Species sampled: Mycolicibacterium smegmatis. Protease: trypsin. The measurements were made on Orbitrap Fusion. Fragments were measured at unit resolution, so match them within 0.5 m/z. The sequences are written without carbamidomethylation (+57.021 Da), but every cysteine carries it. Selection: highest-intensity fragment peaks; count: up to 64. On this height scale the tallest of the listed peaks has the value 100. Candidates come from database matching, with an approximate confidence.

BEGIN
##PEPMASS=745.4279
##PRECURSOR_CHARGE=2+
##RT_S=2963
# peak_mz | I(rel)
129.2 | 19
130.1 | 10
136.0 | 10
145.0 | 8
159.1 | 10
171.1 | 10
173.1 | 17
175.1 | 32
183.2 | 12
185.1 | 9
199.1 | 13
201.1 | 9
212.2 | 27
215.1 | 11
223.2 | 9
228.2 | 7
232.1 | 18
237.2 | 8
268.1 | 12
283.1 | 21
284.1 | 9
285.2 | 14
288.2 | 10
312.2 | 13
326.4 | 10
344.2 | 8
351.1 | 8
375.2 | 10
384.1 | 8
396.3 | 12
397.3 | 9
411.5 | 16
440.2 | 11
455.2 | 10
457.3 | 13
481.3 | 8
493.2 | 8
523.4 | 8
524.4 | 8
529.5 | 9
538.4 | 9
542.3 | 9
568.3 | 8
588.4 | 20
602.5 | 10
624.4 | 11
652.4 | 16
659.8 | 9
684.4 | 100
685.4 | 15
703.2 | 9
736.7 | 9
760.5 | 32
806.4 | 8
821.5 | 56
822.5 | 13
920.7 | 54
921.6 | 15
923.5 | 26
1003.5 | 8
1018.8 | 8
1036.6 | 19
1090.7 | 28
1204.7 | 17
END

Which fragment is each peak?
* 175.1 = y_1
* 375.2 = y_3
* 684.4 = y_6
* 821.5 = y_7
* 411.5 = y_7^2+
* 920.7 = y_8
* 1090.7 = y_10
* 1204.7 = y_11
* 173.1 = b_2
* 457.3 = b_5
* 806.4 = b_8
* 268.1 = b_3-H2O
* 440.2 = b_5-NH3
* 652.4 = b_7-NH3
* 736.7 = precursor-H2O^2+
* 685.4 = y_6 isotope
* 822.5 = y_7 isotope
* 921.6 = y_8 isotope

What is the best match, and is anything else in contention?
ATLNGIVHPLVAER (almost certain)

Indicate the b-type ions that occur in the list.
b2, b5 and b8.

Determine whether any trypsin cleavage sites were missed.
Count: 0.